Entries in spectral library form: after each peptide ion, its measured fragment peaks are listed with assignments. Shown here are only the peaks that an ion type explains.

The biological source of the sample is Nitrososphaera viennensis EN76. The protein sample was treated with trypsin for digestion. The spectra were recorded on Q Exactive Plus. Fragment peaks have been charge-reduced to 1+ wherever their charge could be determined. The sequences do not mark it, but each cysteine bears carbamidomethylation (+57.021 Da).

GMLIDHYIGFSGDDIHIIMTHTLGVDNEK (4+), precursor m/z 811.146
223.155	10	IH-CO internal
251.150	28	IH internal
253.092	11	DH internal
276.160	9	y2
301.130	24	HY internal
302.153	50	b3
366.176	11	IDH internal
390.198	31	y3
416.154	20	DHY internal
479.260	7	LIDH internal
505.224	17	y4
604.294	4	y5
639.326	4	a6
661.314	100	y6
667.328	29	b6
774.399	96	y7
804.410	8	y14++
830.381	49	b7
875.451	77	y8
886.414	24	b16++
943.469	51	b8
1000.491	41	b9
1048.000	7	y19++
1106.527	11	b20-H2O++
1113.548	9	y10
1147.558	13	b10
1150.068	6	y21++
1244.597	8	y11
1357.653	6	y12
1521.666	27	b14
1634.750	31	b15
Confidence: 0.99

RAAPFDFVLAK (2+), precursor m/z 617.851
86.097	95	L/I immonium
101.108	2	K immonium
120.081	60	F immonium
129.102	59	y1-H2O
130.087	26	y1-NH3
147.113	66	y1
185.129	3	LA internal
200.140	12	y2-H2O
201.123	8	y2-NH3
218.150	71	y2
240.135	5	AAP internal
247.144	2	FV internal
331.234	25	y3
403.203	3	b7++
430.299	3	y4
452.737	8	b8++
577.367	9	y5
641.302	2	b6-NH3
658.331	75	b6
805.399	74	b7
876.473	22	a8
904.468	80	b8
989.552	22	y9-H2O
1017.554	38	b9
1060.586	8	y10-H2O
1078.585	2	y10
1088.584	29	b10
1234.693	100	parent
Confidence: 0.99